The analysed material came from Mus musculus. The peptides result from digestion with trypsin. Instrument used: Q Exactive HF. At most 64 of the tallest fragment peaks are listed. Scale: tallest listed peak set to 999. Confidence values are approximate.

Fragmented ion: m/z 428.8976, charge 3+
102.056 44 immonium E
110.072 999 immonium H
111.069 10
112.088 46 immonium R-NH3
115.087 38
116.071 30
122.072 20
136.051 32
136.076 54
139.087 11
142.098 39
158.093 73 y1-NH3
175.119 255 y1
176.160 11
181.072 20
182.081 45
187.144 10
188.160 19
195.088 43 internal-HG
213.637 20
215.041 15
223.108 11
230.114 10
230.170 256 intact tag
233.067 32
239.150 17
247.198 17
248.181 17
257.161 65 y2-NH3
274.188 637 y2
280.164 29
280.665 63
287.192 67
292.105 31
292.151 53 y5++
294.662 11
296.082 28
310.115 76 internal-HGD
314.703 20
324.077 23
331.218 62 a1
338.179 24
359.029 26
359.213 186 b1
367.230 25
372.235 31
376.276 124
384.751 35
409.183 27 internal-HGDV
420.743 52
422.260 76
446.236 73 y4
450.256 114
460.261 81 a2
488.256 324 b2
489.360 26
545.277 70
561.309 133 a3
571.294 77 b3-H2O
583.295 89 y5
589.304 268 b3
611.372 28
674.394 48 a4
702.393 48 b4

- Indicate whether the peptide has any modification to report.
  Yes. Present: a TMT 6/10/11-plex tag on the N-terminus.

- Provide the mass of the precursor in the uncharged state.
  Subtract 1.00728 from the m/z and multiply the result by 3: 1283.671 Da.

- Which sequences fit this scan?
  [TMT6plex]-EETIHGDVR
Conf.: 99%

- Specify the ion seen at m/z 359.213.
  m/z 359.213 = b1; the first residue (E), charge 1+.

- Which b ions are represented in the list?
  b1, b2, b3 and b4.

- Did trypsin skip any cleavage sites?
  No, none.

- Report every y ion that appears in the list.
  y1, y2, y4 and y5.